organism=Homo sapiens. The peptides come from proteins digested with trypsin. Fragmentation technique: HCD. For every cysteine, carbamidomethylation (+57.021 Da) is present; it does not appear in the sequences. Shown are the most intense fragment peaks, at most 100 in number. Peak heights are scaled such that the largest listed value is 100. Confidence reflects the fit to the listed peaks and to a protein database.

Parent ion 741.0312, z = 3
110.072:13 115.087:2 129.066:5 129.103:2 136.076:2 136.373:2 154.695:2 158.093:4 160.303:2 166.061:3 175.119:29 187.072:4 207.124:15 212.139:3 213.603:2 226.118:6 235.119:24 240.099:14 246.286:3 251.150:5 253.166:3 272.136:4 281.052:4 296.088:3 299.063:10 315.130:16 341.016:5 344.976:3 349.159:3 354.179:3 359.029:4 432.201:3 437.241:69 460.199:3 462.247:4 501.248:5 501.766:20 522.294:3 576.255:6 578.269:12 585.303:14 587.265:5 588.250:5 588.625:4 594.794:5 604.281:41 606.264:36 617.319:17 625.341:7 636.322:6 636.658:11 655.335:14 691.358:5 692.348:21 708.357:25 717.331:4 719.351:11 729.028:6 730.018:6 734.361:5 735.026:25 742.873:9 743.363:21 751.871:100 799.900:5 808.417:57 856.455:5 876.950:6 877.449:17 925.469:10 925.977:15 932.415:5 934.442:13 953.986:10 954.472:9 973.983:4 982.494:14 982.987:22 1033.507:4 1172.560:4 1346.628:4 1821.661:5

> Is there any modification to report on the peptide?
Yes, it is modified: acetylation on the N-terminus.

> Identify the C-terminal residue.
Arginine (R)

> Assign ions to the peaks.
175.119 (y_1); 604.281 (y_5); 437.241 (y_7²⁺); 501.766 (y_8²⁺); 594.794 (y_10²⁺); 708.357 (y_13²⁺); 751.871 (y_14²⁺); 808.417 (y_15²⁺); 876.950 (y_16²⁺); 925.469 (y_17²⁺); 953.986 (y_18²⁺); 636.322 (y_18³⁺); 982.494 (y_19²⁺); 655.335 (y_19³⁺); 315.130 (b_3); 606.264 (b_6); 719.351 (b_7); 432.201 (b_9²⁺); 934.442 (b_10); 1033.507 (b_11); 158.093 (y_1-NH3); 272.136 (y_2-NH3); 587.265 (y_5-NH3); 743.363 (y_6-NH3); 856.455 (y_7-NH3); 742.873 (y_14-H2O²⁺); 799.900 (y_15-NH3²⁺); 973.983 (y_19-NH3²⁺); 240.099 (b_2-H2O); 588.250 (b_6-H2O); 578.269 (a_6); 691.358 (a_7); 735.026 (precursor-H2O³⁺); 129.066 (internal GA); 187.072 (internal GE); 207.124 (internal PH-CO); 235.119 (internal PH); 251.150 (internal HL); 110.072 (imm(H)); 636.658 (y_18³⁺ 13C); 925.977 (y_17²⁺ 13C)

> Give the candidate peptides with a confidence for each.
[+42.0106]-SQGGPHLSGAVGEEIRPSMNR - 0.99